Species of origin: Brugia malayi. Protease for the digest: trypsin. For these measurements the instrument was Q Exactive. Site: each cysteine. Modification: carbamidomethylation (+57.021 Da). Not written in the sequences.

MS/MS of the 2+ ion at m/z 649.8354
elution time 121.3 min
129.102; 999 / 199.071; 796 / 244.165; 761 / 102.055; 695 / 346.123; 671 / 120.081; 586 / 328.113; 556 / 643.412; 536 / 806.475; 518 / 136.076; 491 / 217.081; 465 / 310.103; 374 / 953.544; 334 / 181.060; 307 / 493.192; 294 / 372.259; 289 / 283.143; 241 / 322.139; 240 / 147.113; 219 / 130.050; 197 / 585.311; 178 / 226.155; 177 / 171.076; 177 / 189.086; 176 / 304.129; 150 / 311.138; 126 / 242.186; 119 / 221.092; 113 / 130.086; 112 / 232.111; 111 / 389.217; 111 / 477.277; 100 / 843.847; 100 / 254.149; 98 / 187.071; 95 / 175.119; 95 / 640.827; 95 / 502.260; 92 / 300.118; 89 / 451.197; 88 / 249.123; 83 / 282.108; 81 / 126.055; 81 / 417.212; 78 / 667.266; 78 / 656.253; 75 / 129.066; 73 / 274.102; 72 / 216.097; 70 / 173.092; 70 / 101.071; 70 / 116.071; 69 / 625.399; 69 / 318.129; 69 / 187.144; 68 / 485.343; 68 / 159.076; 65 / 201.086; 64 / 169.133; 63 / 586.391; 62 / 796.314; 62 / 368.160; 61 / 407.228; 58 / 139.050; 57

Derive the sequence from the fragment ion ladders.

Charge 2+ and m/z 649.8354 put the neutral mass of the precursor at 1297.656 Da.

Take water plus a proton (19.018) as the start and read the y series from the C-terminus:
y1 147.113: +128.095 = K
y2 244.165: +97.052 = P
y3 372.259: +128.094 = K
y4 485.343: +113.084 = L/I
y5 586.391: +101.048 = T
y6 643.412: +57.021 = G
y7 806.475: +163.063 = Y
y8 953.544: +147.069 = F
The last y ion falls 345.12 short of MH+, which corresponds to residues left unassigned

b ions, from the N-terminus, starting at a proton (1.007):
b1 130.050: +129.043 = a gap consistent with E
b2 217.081: +87.031 = S
b3 346.123: +129.042 = E
b4 493.192: +147.069 = F
b5 656.253: +163.061 = Y

Putting the steps together: [gap 129.043]SEFYGTLKPK. This is not a full sequence. L is written for L/I.

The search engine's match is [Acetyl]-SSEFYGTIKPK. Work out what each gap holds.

[Acetyl]-S weighs 129.043, for the gap of 129.043.
Whole peptide: calculated 1297.655 Da, measured 1297.656.

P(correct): 0.99
Annotated peaks: 102.055 is a1, 120.081 is imm(F), 129.102 is y1-H2O, 130.050 is b1, 130.086 is y1-NH3, 136.076 is imm(Y), 147.113 is y1, 159.076 is int(GT), 189.086 is a2, 199.071 is b2-H2O, 217.081 is b2, 221.092 is int(YG), 226.155 is y2-H2O, 242.186 is int(IK), 244.165 is y2, 283.143 is int(FY-CO), 304.129 is int(YGT-H2O), 311.138 is int(FY), 318.129 is a3, 322.139 is int(YGT), 328.113 is b3-H2O, 346.123 is b3, 368.160 is int(FYG), 372.259 is y3, 477.277 is y8^2, 485.343 is y4, 493.192 is b4, 585.311 is y10^2, 586.391 is y5, 625.399 is y6-H2O, 640.827 is prec-H2O^2, 643.412 is y6, 656.253 is b5, 796.314 is b7-H2O, 806.475 is y7, 953.544 is y8